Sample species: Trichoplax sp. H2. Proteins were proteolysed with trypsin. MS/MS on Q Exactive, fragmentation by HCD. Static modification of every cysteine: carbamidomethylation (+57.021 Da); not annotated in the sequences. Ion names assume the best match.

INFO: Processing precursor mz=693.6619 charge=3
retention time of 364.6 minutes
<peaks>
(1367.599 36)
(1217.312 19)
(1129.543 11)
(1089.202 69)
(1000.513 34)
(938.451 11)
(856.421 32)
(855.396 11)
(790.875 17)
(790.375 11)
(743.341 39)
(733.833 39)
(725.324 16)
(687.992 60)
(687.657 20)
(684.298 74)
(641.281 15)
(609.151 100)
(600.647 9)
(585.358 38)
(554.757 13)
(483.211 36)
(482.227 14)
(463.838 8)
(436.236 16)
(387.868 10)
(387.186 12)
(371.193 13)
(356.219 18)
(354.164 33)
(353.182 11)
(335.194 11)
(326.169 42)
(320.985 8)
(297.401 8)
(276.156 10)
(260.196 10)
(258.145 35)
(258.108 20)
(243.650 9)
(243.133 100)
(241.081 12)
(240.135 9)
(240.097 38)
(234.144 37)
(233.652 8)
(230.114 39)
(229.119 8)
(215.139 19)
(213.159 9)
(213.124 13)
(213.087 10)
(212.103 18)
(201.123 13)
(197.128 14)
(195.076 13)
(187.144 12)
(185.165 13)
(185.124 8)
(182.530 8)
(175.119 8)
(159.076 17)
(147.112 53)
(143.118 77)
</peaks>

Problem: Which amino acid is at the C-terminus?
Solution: Lysine, symbol K.

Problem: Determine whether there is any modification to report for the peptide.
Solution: None.

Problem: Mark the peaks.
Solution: y1+ +K at 147.112 | y2+ +S at 234.144 | y3+ +T at 335.194 | y4+ +T at 436.236 | y6+ +CF at 743.341 | y7+ +I at 856.421 | y9++ +DH at 554.757 | y12+ +SGD at 1367.599 | y12++ at 684.298 | y13++ +V at 733.833 | y14++ +I at 790.375 | b2+ +QE at 258.108 | b3+ +L at 371.193 | y6-H2O+ at 725.324 | b2-H2O+ at 240.097 | b2-NH3+ at 241.081 | b3-H2O+ at 353.182 | b3-NH3+ at 354.164 | b4-H2O+ at 482.227 | b4-NH3+ at 483.211 | a2+ at 230.114 | precursor-H2O+++ at 687.657 | precursor-NH3+++ at 687.992 | internal-IV-CO at 185.165 | internal-IV at 213.159 | internal-EL-CO at 215.139 | internal-EL at 243.133 | internal-LEI at 356.219 | y14++ isotope at 790.875

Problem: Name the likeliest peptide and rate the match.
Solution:
1. QELEIVSGDDHICFTTSK	99%

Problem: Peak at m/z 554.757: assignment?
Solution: m/z 554.757 represents y9++, namely the last 9 residues (DHICFTTSK), charge 2+.

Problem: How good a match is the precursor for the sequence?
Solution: Theory gives m/z 693.6615; the error is then +0.6 ppm.

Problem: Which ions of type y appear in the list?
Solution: y1, y2, y3, y4, y6, y7, y9, y12, y13 and y14.